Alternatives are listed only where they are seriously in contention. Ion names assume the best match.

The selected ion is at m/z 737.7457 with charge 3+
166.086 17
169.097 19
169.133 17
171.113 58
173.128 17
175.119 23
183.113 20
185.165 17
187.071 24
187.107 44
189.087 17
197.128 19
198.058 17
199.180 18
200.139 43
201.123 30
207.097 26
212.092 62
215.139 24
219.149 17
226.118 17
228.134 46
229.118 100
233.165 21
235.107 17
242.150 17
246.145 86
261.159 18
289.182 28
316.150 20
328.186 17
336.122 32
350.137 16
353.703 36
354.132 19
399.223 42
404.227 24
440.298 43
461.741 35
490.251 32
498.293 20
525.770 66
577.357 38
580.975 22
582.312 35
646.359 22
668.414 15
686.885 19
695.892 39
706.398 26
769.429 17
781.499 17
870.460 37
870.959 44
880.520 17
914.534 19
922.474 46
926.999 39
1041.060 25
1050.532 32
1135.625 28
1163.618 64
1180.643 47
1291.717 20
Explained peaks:
ion	m/z
y2-H2O	228.134
y2-NH3	229.118
FS internal	235.107
GAL internal	242.150
y2	246.145
b5²⁺	289.182
SDL internal	316.150
FSD internal	350.137
b6²⁺	353.703
b7²⁺	404.227
b4	440.298
b8²⁺	461.741
b9²⁺	490.251
b10²⁺	525.770
b5	577.357
b11²⁺	582.312
b12²⁺	646.359
b13-H2O²⁺	686.885
b13²⁺	695.892
b6	706.398
b14²⁺	769.429
b16²⁺	870.460
b16²⁺ isotope	870.959
b8	922.474
b17²⁺	926.999
b10	1050.532
a11	1135.625
b11	1163.618
b12	1291.717
Match: RVLAHETDGALKVFSDLLNI 99%
PTMs: none
Explained intensity: 55%
Cleavages seen: 14 of 19
Protein match: Glucose-6-phosphate isomerase (pgi, C7GBK3)
Position in protein: 528-547
Taxon: Roseburia intestinalis
Precursor neutral mass: 2210.215 Da
Residues whose order the peaks leave open: R1-A4, S15-D16, N19-I20

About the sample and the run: Species sampled: Roseburia intestinalis L1-82. Experimental condition: strain: L1-82; genome: PRJNA30005; medium: YCFA with 0.5% glucose; time: mid-exponential phase. enzyme=trypsin. Tandem mass spectra were obtained on Q Exactive by means of HCD fragmentation.